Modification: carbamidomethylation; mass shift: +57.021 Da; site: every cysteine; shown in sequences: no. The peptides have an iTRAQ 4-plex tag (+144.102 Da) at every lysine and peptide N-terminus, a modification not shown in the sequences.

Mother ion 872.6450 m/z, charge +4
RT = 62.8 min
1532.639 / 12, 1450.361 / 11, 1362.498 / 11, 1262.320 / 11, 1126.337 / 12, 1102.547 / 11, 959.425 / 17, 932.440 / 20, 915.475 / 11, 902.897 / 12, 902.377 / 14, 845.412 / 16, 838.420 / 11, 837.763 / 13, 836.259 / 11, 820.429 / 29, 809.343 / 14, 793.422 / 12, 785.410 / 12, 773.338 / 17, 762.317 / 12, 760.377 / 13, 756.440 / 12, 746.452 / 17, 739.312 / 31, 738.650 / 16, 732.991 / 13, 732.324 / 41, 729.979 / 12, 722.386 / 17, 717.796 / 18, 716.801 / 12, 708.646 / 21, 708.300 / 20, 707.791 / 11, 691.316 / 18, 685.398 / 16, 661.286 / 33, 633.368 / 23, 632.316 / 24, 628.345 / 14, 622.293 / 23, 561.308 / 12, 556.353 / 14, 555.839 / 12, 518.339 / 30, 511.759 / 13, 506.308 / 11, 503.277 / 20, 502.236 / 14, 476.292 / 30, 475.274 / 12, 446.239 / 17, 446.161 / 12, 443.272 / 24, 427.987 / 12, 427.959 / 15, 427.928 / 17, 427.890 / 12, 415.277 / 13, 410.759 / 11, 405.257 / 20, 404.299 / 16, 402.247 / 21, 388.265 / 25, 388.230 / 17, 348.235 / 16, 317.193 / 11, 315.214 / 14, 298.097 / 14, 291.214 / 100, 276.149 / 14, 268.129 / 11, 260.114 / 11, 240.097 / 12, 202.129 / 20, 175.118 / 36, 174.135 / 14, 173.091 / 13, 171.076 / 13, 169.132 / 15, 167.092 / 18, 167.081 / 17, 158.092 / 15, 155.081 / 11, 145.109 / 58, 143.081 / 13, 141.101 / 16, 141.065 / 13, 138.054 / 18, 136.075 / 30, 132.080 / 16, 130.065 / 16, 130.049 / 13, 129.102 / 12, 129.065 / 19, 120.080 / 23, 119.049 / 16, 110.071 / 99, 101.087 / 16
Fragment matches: 175.118 y1, 661.286 y5, 732.324 y6, 845.412 y7, 932.440 y8, 1102.547 y10, 276.149 b1, 503.277 b3, 632.316 b4, 760.377 b5, 716.801 b10^2+, 773.338 b11^2+, 902.377 b13^2+, 738.650 b16^3+, 762.317 b17^3+, 158.092 y1-NH3, 707.791 b10-H2O^2+, 475.274 a3, 110.071 imm(H), 145.109 cleaved tag
Proposed sequence: MVQEQCCHSQLEELHCATGISLANEQDR
Assignment confidence: 0.99
Modifications: only the fixed ones; Precursor mass error: +0.1 ppm; Backbone bonds with an ion: 15 of 27; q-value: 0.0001; Protein's organism: Homo sapiens; Precursor neutral mass: 3486.551 Da; Order not fixed by the main ion series: V2-Q3, C6-Q10, L14-C16, G19-I20, N24-D27

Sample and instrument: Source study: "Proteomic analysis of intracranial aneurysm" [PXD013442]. The sample derives from Homo sapiens. The peptides come from proteins digested with trypsin. Instrument = LTQ Orbitrap; fragmentation = HCD.